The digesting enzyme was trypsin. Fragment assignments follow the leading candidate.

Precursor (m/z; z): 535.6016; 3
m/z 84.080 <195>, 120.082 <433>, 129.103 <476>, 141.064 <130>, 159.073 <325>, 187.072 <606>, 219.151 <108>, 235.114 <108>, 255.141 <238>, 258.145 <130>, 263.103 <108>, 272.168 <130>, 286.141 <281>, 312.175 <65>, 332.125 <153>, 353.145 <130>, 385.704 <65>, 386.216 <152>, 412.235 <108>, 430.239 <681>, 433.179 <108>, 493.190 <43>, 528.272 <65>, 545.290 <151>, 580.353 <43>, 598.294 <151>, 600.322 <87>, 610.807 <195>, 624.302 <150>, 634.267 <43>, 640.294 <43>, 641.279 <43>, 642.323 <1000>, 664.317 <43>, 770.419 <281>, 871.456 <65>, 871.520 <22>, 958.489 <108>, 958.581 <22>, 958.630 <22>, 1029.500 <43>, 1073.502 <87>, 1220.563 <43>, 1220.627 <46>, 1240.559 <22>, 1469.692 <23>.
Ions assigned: 272.168 y2, 430.239 y4, 545.290 y5, 642.323 y6, 770.419 y7, 385.704 y7 2+, 871.456 y8, 958.489 y9, 1073.502 y10, 1220.563 y11, 610.807 y11 2+, 187.072 b2, 286.141 b3, 255.141 y2-NH3, 412.235 y4-H2O, 624.302 y6-H2O, 528.272 y10-H2O 2+, 159.073 a2, 258.145 a3, 263.103 internal FD, 84.080 immonium K-NH3, 120.082 immonium F
Proposed peptides:
#1 GEVVFDSTKPDGTPR: confident
PTMs: none
Bond coverage: 11 of 14
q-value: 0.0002
Precursor neutral mass: 1603.783 Da
Order taken from the database: G1-E2, G12-T13, P14-R15